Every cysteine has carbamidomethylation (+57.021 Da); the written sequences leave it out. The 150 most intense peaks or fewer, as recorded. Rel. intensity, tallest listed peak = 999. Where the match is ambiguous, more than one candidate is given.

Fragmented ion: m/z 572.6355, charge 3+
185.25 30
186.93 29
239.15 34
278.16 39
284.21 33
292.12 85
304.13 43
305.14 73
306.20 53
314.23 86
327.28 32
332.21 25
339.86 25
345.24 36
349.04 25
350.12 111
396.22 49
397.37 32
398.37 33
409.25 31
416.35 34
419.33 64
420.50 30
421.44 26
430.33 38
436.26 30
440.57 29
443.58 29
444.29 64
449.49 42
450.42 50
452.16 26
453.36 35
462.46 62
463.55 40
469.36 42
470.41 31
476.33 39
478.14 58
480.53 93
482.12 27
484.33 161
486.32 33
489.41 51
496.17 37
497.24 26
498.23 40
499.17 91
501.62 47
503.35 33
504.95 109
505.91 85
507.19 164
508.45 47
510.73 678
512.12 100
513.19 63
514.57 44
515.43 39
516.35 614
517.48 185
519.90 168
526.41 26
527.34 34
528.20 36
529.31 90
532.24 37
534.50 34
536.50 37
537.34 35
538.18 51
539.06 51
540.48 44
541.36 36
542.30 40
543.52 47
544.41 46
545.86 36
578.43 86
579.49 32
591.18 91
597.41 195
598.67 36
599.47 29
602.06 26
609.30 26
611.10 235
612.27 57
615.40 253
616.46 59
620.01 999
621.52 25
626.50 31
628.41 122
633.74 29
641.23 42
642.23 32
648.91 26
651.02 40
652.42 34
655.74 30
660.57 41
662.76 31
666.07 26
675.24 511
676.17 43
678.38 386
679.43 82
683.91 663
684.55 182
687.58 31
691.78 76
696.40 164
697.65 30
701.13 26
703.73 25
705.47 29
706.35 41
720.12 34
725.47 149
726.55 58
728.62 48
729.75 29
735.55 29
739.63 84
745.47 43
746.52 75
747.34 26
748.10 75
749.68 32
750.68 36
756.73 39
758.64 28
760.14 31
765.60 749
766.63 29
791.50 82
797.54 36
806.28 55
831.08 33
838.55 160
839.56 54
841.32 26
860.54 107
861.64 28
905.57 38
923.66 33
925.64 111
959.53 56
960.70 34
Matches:
1) DAYQVTDNLVLSIHK (prob. 99%)
PTMs: none; Share of listed intensity explained: 37%; Bond coverage: 9 of 14; Neutral mass: 1714.885 Da; Stretches of unproven order: D1-A2, V5-T6, N8-L9, S12-I13, H14-K15
Fragment ions:
284.21 → y2
350.12 → b3
484.33 → y4
510.73 → b9²⁺ or y13³⁺
519.90 → y9²⁺
597.41 → y5
611.10 → y11-H2O²⁺
620.01 → y11²⁺
678.38 → b6
683.91 → y12²⁺
696.40 → y6
765.60 → y13²⁺
791.50 → y7-H2O
923.66 → y8

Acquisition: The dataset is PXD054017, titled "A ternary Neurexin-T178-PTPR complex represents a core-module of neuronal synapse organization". The study covers Mus musculus and Rattus norvegicus. The digesting enzyme was trypsin. Fragment masses are of low resolution, good to about 0.5 m/z.